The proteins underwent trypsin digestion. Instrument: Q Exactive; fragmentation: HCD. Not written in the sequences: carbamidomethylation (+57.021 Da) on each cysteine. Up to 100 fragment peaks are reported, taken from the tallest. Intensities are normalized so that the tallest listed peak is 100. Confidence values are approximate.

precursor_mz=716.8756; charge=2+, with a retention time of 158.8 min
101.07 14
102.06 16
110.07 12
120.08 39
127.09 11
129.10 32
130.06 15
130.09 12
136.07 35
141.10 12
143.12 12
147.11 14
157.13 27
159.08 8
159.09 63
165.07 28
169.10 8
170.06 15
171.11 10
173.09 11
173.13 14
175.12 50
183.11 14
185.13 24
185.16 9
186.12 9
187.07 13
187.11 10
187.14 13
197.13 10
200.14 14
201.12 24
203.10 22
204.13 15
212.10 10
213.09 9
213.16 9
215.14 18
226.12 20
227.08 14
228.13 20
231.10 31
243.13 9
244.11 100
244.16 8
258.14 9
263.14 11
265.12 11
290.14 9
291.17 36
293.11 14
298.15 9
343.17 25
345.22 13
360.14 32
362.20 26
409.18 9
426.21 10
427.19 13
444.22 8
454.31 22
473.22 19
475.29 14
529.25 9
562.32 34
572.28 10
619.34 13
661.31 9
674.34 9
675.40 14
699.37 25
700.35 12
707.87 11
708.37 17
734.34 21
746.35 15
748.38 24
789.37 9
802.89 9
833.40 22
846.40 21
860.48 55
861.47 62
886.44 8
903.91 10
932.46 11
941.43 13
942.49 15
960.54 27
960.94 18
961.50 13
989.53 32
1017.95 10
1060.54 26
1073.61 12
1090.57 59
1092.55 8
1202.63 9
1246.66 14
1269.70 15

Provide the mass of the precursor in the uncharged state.
1431.737 Da; that is (m/z − 1.00728) times 2.

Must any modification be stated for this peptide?
Nope.

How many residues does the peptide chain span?
12 residues.

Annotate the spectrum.
102.06: imm. E
175.12: y1
203.10: a2
213.09: b2-H2O
231.10: b2
360.14: b3
473.22: b4
572.28: b5
619.34: y5
707.87: precursor-H2O++
708.37: precursor-NH3++
748.38: y6
861.47: y7
960.54: y8
1073.61: y9

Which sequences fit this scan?
TEELVIETETLR - near certain

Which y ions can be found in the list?
y1, y5, y6, y7, y8 and y9.